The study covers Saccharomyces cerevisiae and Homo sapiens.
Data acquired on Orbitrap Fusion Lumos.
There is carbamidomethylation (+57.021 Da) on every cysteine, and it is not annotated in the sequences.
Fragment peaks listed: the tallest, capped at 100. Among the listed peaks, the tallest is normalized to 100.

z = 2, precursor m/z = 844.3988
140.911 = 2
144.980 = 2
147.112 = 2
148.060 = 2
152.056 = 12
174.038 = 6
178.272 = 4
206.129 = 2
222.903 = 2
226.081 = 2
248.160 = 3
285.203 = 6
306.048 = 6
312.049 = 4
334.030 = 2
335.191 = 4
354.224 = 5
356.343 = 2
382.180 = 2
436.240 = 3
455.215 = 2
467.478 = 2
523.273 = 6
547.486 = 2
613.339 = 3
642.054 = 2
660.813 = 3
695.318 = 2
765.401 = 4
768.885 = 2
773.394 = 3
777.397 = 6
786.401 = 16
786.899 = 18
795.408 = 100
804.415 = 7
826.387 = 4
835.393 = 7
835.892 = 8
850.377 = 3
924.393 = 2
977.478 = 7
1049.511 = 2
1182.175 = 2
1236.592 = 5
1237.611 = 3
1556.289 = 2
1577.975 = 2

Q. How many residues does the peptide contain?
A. 15 residues long.

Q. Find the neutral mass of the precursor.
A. 1686.783 Da, i.e. (m/z − 1.00728) × 2.

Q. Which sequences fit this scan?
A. RKS(ph)STAPDEISTSTK
Match confidence: probable, 90%

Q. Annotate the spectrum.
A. y1 (147.112) | y2 (248.160) | y3 (335.191) | y4 (436.240) | y5 (523.273) | y7 (765.401) | y9 (977.478) | y12 (1236.592) | b2 (285.203) | b3-H3PO4 (354.224) | b6-H3PO4 (613.339) | p-H3PO4(2+) (795.408) | p-H2O(2+) (835.393) | p-NH3(2+) (835.892) | PDEI internal (455.215) | y12 M+1 (1237.611)